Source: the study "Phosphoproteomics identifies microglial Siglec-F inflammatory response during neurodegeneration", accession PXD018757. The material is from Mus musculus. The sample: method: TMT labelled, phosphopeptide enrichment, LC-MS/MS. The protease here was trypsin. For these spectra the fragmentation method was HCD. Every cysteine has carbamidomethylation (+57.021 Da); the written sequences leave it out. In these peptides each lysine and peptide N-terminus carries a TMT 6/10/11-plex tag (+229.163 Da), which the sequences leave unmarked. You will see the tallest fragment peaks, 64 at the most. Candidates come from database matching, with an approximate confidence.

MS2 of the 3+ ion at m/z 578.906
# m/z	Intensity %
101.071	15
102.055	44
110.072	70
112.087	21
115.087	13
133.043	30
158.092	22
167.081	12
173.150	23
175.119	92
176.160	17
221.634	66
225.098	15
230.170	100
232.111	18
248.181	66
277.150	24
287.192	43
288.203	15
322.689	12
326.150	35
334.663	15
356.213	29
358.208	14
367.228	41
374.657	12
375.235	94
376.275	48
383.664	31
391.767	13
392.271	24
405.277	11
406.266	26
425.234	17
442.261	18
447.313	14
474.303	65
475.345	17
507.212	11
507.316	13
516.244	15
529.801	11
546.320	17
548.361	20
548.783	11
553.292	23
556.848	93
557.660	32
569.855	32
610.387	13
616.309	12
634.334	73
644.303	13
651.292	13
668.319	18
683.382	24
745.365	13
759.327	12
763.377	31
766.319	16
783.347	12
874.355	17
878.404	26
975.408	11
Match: GCS[+79.9663]QDDECVSLR (prob. 0.99)
Chemical formula: C61[13C]4H109N19[15N]O29PS2
Bond coverage: 8 of 11
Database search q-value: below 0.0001
Measured neutral mass: 1733.696 Da
Residues whose order the peaks leave open: C2-D5
Peak identities:
| m/z | ion |
|---|---|
| 175.119 | y(1) |
| 288.203 | y(2) |
| 375.235 | y(3) |
| 474.303 | y(4) |
| 634.334 | y(5) |
| 763.377 | y(6) |
| 878.404 | y(7) |
| 287.192 | b(1) |
| 158.092 | y(1)-NH3 |
| 358.208 | y(3)-NH3 |
| 745.365 | y(6)-H2O |
| 516.244 | b(3)-H3PO4 |
| 644.303 | b(4)-H3PO4 |
| 759.327 | b(5)-H3PO4 |
| 874.355 | b(6)-H3PO4 |
| 101.071 | imm Q |
| 102.055 | imm E |
| 112.087 | imm R-NH3 |
| 133.043 | imm C(cam) |
| 230.170 | intact tag |